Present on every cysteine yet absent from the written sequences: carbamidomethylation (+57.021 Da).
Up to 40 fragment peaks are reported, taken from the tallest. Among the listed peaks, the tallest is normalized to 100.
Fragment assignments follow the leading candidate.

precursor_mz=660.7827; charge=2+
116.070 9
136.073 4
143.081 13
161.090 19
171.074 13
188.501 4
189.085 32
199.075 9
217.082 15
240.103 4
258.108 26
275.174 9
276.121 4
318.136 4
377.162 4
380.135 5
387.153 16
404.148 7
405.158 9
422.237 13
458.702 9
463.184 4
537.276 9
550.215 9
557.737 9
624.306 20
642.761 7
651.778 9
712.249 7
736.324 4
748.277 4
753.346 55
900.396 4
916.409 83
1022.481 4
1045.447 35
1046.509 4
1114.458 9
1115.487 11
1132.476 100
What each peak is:
m/z 275.174: y2 +QK
m/z 422.237: y3 +F
m/z 537.276: y4 +D
m/z 624.306: y5 +S
m/z 753.346: y6 +E
m/z 916.409: y7 +Y
m/z 458.702: y7 2+
m/z 1045.447: y8 +E
m/z 1132.476: y9 +S
m/z 189.085: b2 +ST
m/z 276.121: b3 +S
m/z 405.158: b4 +E
m/z 736.324: y6-NH3
m/z 1114.458: y9-H2O
m/z 557.737: y9-H2O 2+
m/z 171.074: b2-H2O
m/z 258.108: b3-H2O
m/z 387.153: b4-H2O
m/z 550.215: b5-H2O
m/z 161.090: a2
m/z 651.778: p-H2O 2+
m/z 217.082: int(SE)
m/z 136.073: Y immonium
Shortlist:
#1 STSEYESDFQK [0.99]
Modifications: none
Elemental formula: C56H81N13O24
Precursor error: -0.7 ppm
Bonds covered: 8 of 10
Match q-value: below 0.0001
Order taken from the database: S1-T2, Q10-K11

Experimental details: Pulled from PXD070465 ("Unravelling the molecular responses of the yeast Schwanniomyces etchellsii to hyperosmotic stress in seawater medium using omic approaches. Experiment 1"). The sample: organism: Schwanniomyces etchellsii; strain: CECT 11406; material: yeast cells. The enzyme used for digestion was trypsin. Instrument | TripleTOF 6600+.